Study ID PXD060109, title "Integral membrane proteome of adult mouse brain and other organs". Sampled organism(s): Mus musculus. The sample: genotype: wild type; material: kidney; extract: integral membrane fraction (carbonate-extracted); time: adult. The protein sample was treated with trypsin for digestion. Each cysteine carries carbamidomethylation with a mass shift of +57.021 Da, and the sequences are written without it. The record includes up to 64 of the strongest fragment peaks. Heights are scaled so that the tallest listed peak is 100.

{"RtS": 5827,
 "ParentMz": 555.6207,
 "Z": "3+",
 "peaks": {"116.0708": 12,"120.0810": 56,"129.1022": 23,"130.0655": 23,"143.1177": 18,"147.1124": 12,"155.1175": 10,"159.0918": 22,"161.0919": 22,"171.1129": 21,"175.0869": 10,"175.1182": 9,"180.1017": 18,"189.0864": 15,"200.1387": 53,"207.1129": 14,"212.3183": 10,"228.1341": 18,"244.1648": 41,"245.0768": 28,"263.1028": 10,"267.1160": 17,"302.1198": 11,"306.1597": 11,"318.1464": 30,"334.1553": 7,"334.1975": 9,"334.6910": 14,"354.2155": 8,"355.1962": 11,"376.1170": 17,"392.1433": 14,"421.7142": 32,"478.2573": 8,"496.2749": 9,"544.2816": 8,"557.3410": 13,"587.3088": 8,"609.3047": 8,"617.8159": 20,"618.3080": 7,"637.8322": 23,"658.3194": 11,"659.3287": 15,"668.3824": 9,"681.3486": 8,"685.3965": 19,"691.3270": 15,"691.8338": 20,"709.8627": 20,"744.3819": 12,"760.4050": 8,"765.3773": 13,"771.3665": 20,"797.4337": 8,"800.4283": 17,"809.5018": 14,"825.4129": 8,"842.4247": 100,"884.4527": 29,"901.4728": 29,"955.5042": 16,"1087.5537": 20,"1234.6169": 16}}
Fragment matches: [(147.1124, "y1+ +K"), (244.1648, "y2+ +P"), (557.3410, "y5+ +GKQ"), (685.3965, "y6+ +Q"), (800.4283, "y7+ +D"), (901.4728, "y8+ +T"), (1087.5537, "y9+ +W"), (544.2816, "y9++"), (1234.6169, "y10+ +F"), (617.8159, "y10++"), (691.3270, "y11++ +M[+15.9949]"), (171.1129, "b2+ +LG"), (129.1022, "y1-H2O+"), (354.2155, "y3-H2O+"), (355.1962, "y3-NH3+"), (668.3824, "y6-NH3+"), (334.6910, "y6-NH3++"), (884.4527, "y8-NH3+"), (609.3047, "y10-NH3++"), (659.3287, "y11-CH4SO++"), (143.1177, "a2+"), (318.1464, "internal GLM[+15.9949]"), (120.0810, "Imm-F"), (159.0918, "Imm-W"), (691.8338, "y11++ iso1")]
Likeliest peptide: LGLM[+15.9949]FWTDQGKQPK - almost certain, 99%
Modified residues: oxidation on M4
Elemental formula: C76H117N19O21S
Calculated mass: 1663.8392 Da
Share of listed intensity explained: 43%
Backbone bonds with an ion: 10 of 13
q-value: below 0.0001
Protein match: Low-density lipoprotein receptor-related protein 2 (Lrp2, A2ARV4)
Residues: 4198-4211
Precursor neutral mass: 1663.840 Da